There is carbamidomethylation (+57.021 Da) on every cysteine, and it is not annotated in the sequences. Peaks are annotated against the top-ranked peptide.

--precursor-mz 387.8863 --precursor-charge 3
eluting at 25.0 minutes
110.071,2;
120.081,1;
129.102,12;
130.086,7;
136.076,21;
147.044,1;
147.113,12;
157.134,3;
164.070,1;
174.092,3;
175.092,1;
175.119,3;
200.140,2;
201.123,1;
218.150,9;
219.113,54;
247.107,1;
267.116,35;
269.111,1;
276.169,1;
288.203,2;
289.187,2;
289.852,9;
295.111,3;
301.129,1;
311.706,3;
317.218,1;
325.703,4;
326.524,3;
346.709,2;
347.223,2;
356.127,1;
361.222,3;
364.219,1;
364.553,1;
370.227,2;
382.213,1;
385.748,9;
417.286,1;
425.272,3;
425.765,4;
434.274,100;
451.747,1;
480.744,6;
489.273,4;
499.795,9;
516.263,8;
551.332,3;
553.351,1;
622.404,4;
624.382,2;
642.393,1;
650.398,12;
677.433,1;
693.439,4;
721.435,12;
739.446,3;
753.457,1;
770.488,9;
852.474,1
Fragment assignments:
m/z 434.274: y8++
m/z 267.116: a2
m/z 136.076: imm(Y)
m/z 129.102: y1-H2O
m/z 147.113: y1
m/z 650.398: int PPRSLV
m/z 385.748: y7++
m/z 289.852: y8+++
m/z 218.150: y2
m/z 770.488: y7
m/z 499.795: y9++
m/z 130.086: y1-NH3
m/z 425.765: y8-NH3++
m/z 551.332: int PPRSL
m/z 425.272: y8-H2O++
m/z 295.111: b2
m/z 200.140: y2-H2O
m/z 624.382: int PRSLVA
m/z 382.213: precursor-NH3+++
m/z 753.457: y7-NH3
m/z 201.123: y2-NH3
m/z 317.218: y3
Hits:
#1 YMPPRSLVAK	confident
PTMs: none | Theoretical neutral mass: 1160.6376 Da | Backbone bonds with an ion: 6 of 9 | Order taken from the database: P4-L7

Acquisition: The sample: run type: standard. Fragmentation method: HCD. No biological sample was used; the peptides were synthesised.